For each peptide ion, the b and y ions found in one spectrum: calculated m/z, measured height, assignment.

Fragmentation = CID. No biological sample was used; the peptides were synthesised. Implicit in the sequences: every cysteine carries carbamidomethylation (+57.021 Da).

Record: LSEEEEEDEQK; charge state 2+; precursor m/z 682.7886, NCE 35
```
201.12, 5.0 <b2>
275.17, 11.0 <y2>
330.17, 8.0 <b3>
389.17, 2.0 <y6++>
404.21, 18.0 <y3>
453.69, 5.0 <y7++>
459.21, 23.0 <b4>
518.21, 5.0 <y8++>
519.24, 74.0 <y4>
582.73, 38.0 <y9++>
588.25, 26.0 <b5>
626.25, 18.0 <y10++>
648.28, 78.0 <y5>
717.29, 21.0 <b6>
777.33, 100.0 <y6>
846.34, 23.0 <b7>
906.37, 99.0 <y7>
961.36, 29.0 <b8>
1035.41, 82.0 <y8>
1090.41, 19.0 <b9>
1164.45, 56.0 <y9>
1218.46, 22.0 <b10>
1251.49, 18.0 <y10>
```

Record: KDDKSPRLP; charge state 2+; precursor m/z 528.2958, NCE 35
```
229.15, 5.1 <y2>
244.13, 23.1 <b2>
285.17, 7.7 <y5++>
349.22, 12.8 <y6++>
359.16, 43.6 <b3>
385.26, 12.8 <y3>
406.73, 23.1 <y7++>
414.22, 25.6 <b7++>
464.25, 94.9 <y8++>
470.76, 69.2 <b8++>
482.31, 89.7 <y4>
487.25, 82.0 <b4>
569.34, 100.0 <y5>
574.28, 7.7 <b5>
671.34, 12.8 <b6>
697.44, 87.2 <y6>
812.46, 89.7 <y7>
827.44, 10.3 <b7>
927.49, 69.2 <y8>
940.52, 10.3 <b8>
```

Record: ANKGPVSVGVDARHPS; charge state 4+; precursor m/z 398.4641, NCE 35
```
157.59, 1.5 <b3++>
186.09, 3.0 <b2>
203.10, 10.6 <y2>
234.63, 3.0 <b5++>
284.17, 100.0 <b6++>
313.17, 15.1 <y9+++>
314.18, 4.5 <b3>
327.68, 7.6 <b7++>
340.16, 3.0 <y3>
341.67, 6.1 <y6++>
342.18, 22.7 <y10+++>
371.20, 16.7 <b4>
377.22, 9.1 <b8++>
391.20, 3.0 <y7++>
419.71, 56.1 <y8++>
426.56, 6.1 <y13+++>
455.26, 15.1 <b10++>
463.58, 13.6 <b14+++>
468.26, 4.5 <b5>
469.25, 42.4 <y9++>
495.94, 13.6 <b15+++>
496.26, 21.2 <y4>
507.27, 10.6 <y15+++>
512.77, 97.0 <b11++>
562.30, 6.1 <y11++>
567.30, 13.6 <y5>
626.34, 1.5 <b13++>
639.33, 1.5 <y13++>
654.36, 4.5 <b7>
```

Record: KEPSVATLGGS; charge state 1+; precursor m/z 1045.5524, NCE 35
```
355.20, 1.0 <b3>
505.26, 1.0 <y6>
541.30, 5.0 <b5>
612.34, 4.0 <b6>
713.38, 9.0 <b7>
788.41, 26.0 <y9>
826.47, 21.0 <b8>
883.49, 9.0 <b9>
917.46, 3.0 <y10>
940.51, 100.0 <b10>
```

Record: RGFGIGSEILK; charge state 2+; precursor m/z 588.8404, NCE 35
```
260.20, 23.0 <y2>
294.67, 1.0 <b6++>
361.20, 1.0 <b3>
373.28, 15.0 <y3>
380.23, 2.0 <y7++>
402.70, 4.0 <b8++>
418.22, 3.0 <b4>
459.25, 3.0 <b9++>
502.32, 2.0 <y4>
515.79, 2.0 <b10++>
531.30, 11.0 <b5>
646.38, 7.0 <y6>
675.36, 8.0 <b7>
759.46, 2.0 <y7>
804.40, 100.0 <b8>
816.48, 2.0 <y8>
917.48, 97.0 <b9>
1020.57, 5.0 <y10>
1030.57, 78.0 <b10>
```

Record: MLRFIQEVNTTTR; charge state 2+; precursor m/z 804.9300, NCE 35
```
245.13, 6.5 <b2>
276.17, 6.5 <y2>
377.21, 9.7 <y3>
395.23, 3.2 <b6++>
401.23, 32.3 <b3>
459.75, 6.5 <b7++>
474.74, 6.5 <y8++>
478.26, 29.0 <y4>
509.28, 12.9 <b8++>
531.28, 25.8 <y9++>
548.30, 19.4 <b4>
592.30, 35.5 <y5>
604.82, 12.9 <y10++>
616.83, 16.1 <b10++>
661.39, 29.0 <b5>
667.35, 9.7 <b11++>
682.87, 32.3 <y11++>
691.37, 100.0 <y6>
717.87, 16.1 <b12++>
739.41, 22.6 <y12++>
789.44, 45.2 <b6>
820.42, 32.3 <y7>
918.49, 87.1 <b7>
948.47, 58.1 <y8>
1017.55, 48.4 <b8>
1061.56, 51.6 <y9>
1131.60, 41.9 <b9>
1208.63, 77.4 <y10>
1232.65, 16.1 <b10>
1333.69, 16.1 <b11>
1434.74, 22.6 <b12>
```

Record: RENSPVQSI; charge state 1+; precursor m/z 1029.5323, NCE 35
```
286.15, 3.0 <b2>
347.19, 7.0 <y3>
400.19, 17.0 <b3>
487.23, 38.0 <b4>
543.31, 36.0 <y5>
584.28, 9.0 <b5>
630.35, 21.0 <y6>
683.35, 35.0 <b6>
744.39, 4.0 <y7>
811.41, 65.0 <b7>
873.43, 5.0 <y8>
898.44, 100.0 <b8>
```

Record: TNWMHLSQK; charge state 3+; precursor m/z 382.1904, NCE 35
```
181.61, 2.0 <y3++>
216.10, 21.0 <b2>
238.15, 1.0 <y4++>
306.68, 6.0 <y5++>
335.64, 4.0 <b5++>
362.20, 6.0 <y3>
372.20, 22.0 <y6++>
402.18, 3.0 <b3>
465.24, 100.0 <y7++>
475.29, 6.0 <y4>
499.73, 3.0 <b8++>
522.26, 43.0 <y8++>
612.35, 5.0 <y5>
```

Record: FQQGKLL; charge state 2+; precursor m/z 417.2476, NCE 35
```
132.10, 24.0 <y1>
215.65, 2.0 <y4++>
245.19, 30.0 <y2>
276.13, 13.0 <b2>
279.68, 28.0 <y5++>
343.71, 2.0 <y6++>
351.70, 11.0 <b6++>
373.28, 11.0 <y3>
404.19, 4.0 <b3>
430.30, 100.0 <y4>
461.21, 2.0 <b4>
558.36, 18.0 <y5>
589.31, 9.0 <b5>
686.42, 20.0 <y6>
702.39, 29.0 <b6>
```

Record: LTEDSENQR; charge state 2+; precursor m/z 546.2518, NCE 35
```
175.12, 8.0 <y1>
215.14, 32.0 <b2>
303.18, 11.0 <y2>
317.15, 3.0 <y5++>
417.22, 43.0 <y3>
439.19, 31.0 <y7++>
459.21, 40.0 <b4>
489.71, 58.0 <y8++>
633.30, 42.0 <y5>
675.28, 5.0 <b6>
748.32, 46.0 <y6>
789.33, 4.0 <b7>
877.36, 100.0 <y7>
917.38, 2.0 <b8>
978.41, 17.0 <y8>
```

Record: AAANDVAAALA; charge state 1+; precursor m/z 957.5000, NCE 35
```
542.26, 3.0 <b6>
613.29, 5.0 <b7>
684.33, 12.0 <b8>
755.37, 41.0 <b9>
868.45, 100.0 <b10>
```

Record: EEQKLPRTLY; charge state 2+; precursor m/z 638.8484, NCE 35
```
259.09, 1.0 <b2>
387.15, 4.0 <b3>
445.78, 1.0 <y7++>
491.77, 4.0 <b8++>
509.81, 22.0 <y8++>
515.25, 5.0 <b4>
548.31, 13.0 <b9++>
552.31, 4.0 <y4>
574.33, 3.0 <y9++>
628.33, 18.0 <b5>
649.37, 100.0 <y5>
762.45, 42.0 <y6>
881.48, 1.0 <b7>
890.55, 12.0 <y7>
1018.60, 3.0 <y8>
```

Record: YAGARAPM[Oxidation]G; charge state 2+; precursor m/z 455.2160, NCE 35
```
223.07, 1.0 <y2>
235.11, 39.0 <b2>
292.13, 4.0 <b3>
320.13, 11.0 <y3>
338.17, 6.0 <y7++>
363.17, 6.0 <b4>
373.68, 4.0 <y8++>
391.16, 5.0 <y4>
417.70, 44.0 <b8++>
519.27, 5.0 <b5>
547.27, 9.0 <y5>
590.30, 10.0 <b6>
618.30, 5.0 <y6>
675.32, 100.0 <y7>
687.36, 1.0 <b7>
746.36, 8.0 <y8>
```

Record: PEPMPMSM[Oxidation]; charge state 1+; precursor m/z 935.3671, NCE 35
```
455.20, 5.0 <b4>
481.18, 78.0 <y4>
552.25, 1.0 <b5>
612.22, 2.0 <y5>
683.29, 7.0 <b6>
709.27, 100.0 <y6>
770.32, 14.0 <b7>
838.31, 2.0 <y7>
```